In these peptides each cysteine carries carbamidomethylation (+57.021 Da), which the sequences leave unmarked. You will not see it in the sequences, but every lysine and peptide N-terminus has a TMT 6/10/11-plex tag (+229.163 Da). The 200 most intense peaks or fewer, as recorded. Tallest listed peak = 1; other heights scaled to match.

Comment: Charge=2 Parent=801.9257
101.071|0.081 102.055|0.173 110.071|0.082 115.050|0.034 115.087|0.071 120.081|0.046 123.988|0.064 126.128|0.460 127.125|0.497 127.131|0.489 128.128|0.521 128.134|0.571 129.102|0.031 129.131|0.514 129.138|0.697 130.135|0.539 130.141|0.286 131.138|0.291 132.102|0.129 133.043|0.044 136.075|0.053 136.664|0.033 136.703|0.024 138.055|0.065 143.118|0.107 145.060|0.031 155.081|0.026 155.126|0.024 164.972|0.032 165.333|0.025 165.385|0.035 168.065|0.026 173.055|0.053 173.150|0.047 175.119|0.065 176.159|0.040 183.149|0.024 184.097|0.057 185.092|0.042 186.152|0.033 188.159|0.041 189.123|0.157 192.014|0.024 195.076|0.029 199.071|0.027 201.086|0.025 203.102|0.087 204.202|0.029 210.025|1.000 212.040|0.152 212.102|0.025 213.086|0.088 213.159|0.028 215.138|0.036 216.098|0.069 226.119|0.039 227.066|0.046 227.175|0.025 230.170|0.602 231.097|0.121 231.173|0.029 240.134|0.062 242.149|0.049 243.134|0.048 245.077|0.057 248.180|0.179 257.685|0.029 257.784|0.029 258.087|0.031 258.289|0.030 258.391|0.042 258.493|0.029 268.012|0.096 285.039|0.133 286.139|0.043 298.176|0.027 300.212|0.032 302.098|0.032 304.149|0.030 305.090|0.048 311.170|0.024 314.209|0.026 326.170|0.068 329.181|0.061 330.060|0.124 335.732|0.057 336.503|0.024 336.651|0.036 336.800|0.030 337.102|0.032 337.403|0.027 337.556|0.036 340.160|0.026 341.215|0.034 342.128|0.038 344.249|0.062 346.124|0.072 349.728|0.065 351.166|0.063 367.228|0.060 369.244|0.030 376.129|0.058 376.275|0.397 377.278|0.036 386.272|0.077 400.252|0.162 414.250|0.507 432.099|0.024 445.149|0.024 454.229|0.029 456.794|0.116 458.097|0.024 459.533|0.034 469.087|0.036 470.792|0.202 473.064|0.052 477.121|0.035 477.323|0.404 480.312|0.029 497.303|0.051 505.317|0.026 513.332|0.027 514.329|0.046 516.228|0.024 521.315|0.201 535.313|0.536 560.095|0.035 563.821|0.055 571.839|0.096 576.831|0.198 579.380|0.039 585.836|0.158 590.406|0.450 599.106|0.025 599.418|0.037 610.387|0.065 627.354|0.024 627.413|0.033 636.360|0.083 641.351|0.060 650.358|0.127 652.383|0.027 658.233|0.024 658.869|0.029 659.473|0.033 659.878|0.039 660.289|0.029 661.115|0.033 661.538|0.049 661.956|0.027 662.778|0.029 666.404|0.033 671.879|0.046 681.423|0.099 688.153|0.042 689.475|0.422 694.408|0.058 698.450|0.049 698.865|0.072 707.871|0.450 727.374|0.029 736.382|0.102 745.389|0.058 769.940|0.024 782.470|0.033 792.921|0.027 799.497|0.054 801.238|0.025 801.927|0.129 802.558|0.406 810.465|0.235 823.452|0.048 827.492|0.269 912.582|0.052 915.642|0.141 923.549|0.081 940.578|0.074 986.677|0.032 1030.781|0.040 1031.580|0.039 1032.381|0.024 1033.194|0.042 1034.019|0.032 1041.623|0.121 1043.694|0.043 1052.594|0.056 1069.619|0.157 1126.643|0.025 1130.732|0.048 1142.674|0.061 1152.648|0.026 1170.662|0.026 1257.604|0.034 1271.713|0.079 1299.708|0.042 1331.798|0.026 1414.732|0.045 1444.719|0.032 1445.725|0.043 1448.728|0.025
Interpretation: RQLAELETEDGL - near certain, 99%
Chemical formula: C65[13C]4H116N17[15N]O25
Error: -5.9 ppm
Bond coverage: 11 of 11
From protein: Myotubularin-related protein 9 (Mtmr9, Q9Z2D0)
Organism: Mus musculus
Observed mass: 1601.837 Da
Residues whose order the peaks leave open: none
Matched peaks: 101.071: imm Q; 102.055: imm E; 126.128: reporter; 127.125: reporter; 127.131: reporter; 128.128: reporter; 128.134: reporter; 129.131: reporter; 129.138: reporter; 130.135: reporter; 130.141: reporter; 131.138: reporter; 132.102: y1; 189.123: y2; 230.170: whole tag; 231.173: whole tag isotope; 286.139: y3-H2O; 302.098: EDG internal; 304.149: y3; 346.124: TED internal; 386.272: b1; 470.792: b6 2+; 497.303: b2-NH3; 514.329: b2; 516.228: y5-H2O; 535.313: b7 2+; 576.831: b8-H2O 2+; 585.836: b8 2+; 599.418: a3; 610.387: b3-NH3; 627.413: b3; 641.351: b9-H2O 2+; 650.358: b9 2+; 681.423: b4-NH3; 698.450: b4; 698.865: b10-H2O 2+; 707.871: b10 2+; 727.374: b11-H2O 2+; 736.382: b11 2+; 792.921: prec-H2O 2+; 799.497: a5; 801.927: prec 2+; 810.465: b5-NH3; 827.492: b5; 912.582: a6; 923.549: b6-NH3; 940.578: b6; 1041.623: a7; 1052.594: b7-NH3; 1069.619: b7; 1142.674: a8; 1152.648: b8-H2O; 1170.662: b8; 1271.713: a9; 1299.708: b9; 1414.732: b10

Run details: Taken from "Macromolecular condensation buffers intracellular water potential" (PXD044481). Species of origin: Mus musculus. Recorded for this sample: material: primary lung fibroblasts; tmt channels: control, hypoosmotic, hyperosmotic, low temperature, high temperature (duplicates) mixed in one run. The proteins had been digested by trypsin. Tandem mass spectra were obtained on Q Exactive by means of HCD fragmentation.